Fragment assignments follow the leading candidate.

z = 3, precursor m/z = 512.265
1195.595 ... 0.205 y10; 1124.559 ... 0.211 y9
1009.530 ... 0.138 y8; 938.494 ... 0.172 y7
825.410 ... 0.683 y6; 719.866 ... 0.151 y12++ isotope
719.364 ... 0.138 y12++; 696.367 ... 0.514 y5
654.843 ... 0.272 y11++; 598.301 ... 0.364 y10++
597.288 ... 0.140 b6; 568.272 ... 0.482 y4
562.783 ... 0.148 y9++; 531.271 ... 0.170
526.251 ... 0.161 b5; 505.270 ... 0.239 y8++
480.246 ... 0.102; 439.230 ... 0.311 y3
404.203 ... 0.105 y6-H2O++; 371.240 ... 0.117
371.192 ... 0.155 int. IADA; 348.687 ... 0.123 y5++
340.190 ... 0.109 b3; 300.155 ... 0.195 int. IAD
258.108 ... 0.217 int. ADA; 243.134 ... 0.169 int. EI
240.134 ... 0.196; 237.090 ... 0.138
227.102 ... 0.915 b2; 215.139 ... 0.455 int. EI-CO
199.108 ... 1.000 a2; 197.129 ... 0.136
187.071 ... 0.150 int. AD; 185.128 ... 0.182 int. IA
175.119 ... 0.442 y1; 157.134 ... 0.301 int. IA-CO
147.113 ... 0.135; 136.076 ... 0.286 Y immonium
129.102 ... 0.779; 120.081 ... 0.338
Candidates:
1. PEIADAIEKETYR - firm
Formula: C67H107N17O24; Monoisotopic mass: 1533.7675 Da; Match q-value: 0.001; Protein: Serine hydroxymethyltransferase (glyA, F4LR98); Residues: 9-21; Precursor neutral mass: 1533.773 Da; Specificity: one end was not made by the enzyme

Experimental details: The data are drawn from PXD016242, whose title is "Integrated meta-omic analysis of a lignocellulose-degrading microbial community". The sample: organism: SEM1b microbial consortium (Ruminiclostridium thermocellum, Coprothermobacter proteolyticus, Methanothermobacter thermautotrophicus and others); material: cells from culture; medium: spruce cellulose medium; time: 23 h. Proteins were proteolysed with trypsin. Tandem mass spectra were obtained on Q Exactive by means of HCD fragmentation.